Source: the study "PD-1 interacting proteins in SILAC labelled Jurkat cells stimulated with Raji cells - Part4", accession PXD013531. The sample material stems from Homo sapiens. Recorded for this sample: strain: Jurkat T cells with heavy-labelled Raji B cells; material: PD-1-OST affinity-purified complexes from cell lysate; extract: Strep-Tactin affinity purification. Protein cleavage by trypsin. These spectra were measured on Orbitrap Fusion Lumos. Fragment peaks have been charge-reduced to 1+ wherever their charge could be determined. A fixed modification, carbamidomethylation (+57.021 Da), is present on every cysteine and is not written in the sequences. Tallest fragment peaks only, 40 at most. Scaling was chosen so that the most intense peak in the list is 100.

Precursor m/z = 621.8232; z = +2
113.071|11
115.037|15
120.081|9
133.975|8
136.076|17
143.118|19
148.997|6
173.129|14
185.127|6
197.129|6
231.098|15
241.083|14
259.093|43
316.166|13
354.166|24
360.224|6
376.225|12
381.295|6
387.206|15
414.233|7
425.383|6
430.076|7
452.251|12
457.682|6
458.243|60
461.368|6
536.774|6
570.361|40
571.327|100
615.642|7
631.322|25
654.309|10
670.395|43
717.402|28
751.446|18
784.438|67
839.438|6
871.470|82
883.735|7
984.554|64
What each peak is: y1 +R(+10.01) at 185.127, y2 +M at 316.166, y3 +A at 387.206, y4 +A at 458.243, y5 +L at 571.327, y6 +V at 670.395, y7 +N at 784.438, y8 +S at 871.470, y9 +L at 984.554, b2 +EE at 259.093, b2-H2O at 241.083, b3-H2O at 354.166, b6-H2O at 654.309, a2 at 231.098, internal LSNV at 414.233
Potential peptides:
  EELSNVLAAMR(+10.01) (confidence 99%)
Modified residues: a heavy SILAC label on R11; Chemical formula: C45[13C]6H89N11[15N]4O18S; Monoisotopic mass: 1241.6313 Da; Error: +0.4 ppm; Explained intensity: 65%; Backbone bonds with an ion: 9 of 10; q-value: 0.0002; Source protein: Large ribosomal subunit protein eL36 (RPL36, Q9Y3U8)